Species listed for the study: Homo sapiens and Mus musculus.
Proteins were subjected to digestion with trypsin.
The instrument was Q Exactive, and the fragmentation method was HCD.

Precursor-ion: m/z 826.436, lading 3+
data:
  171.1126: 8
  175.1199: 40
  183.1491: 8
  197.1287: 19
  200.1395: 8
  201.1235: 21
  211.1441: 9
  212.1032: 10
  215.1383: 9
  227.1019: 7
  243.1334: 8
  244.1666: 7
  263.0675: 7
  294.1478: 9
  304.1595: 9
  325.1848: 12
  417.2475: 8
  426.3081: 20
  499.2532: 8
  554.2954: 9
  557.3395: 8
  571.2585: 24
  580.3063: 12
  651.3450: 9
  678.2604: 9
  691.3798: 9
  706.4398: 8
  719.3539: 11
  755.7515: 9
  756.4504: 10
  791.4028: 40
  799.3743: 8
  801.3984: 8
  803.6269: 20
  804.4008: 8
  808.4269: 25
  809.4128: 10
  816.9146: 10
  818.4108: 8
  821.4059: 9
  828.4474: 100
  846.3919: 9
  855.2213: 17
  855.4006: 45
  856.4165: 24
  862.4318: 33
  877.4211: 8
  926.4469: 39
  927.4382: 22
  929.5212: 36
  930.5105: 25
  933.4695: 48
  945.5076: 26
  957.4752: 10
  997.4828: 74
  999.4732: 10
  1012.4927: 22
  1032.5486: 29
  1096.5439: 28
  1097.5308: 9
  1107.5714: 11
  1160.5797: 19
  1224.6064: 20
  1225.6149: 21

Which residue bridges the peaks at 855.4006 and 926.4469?
gap=71.0463; residue=alanine (A); residue mass=71.0371

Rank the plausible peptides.
* ALKLPNLVDM[Oxidation]AAQVAAGM[Oxidation]AYIER - firm

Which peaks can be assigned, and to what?
  175.1199 y1
  304.1595 y2
  325.1848 int LPN
  417.2475 y3
  426.3081 b4
  580.3063 y4
  651.3450 y5
  691.3798 b13++
  791.4028 y7-CH4SO
  855.4006 y7
  926.4469 y8
  997.4828 y9
  1032.5486 y10-CH4SO
  1096.5439 y10
  1224.6064 y11
  1225.6149 y11 isotope

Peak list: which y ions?
y1, y2, y3, y4, y5, y7, y8, y9, y10 and y11.

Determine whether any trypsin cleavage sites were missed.
Cleavage did not occur after K3; the total is 1.

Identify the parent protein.
Tyrosine-protein kinase Fyn (FYN, P06241, Homo sapiens), residues 361 to 383; the same sequence is also encoded elsewhere (other genes: 1).

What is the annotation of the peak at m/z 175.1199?
That's y1 at m/z 175.1199, in other words the last residue (R), charge 1+.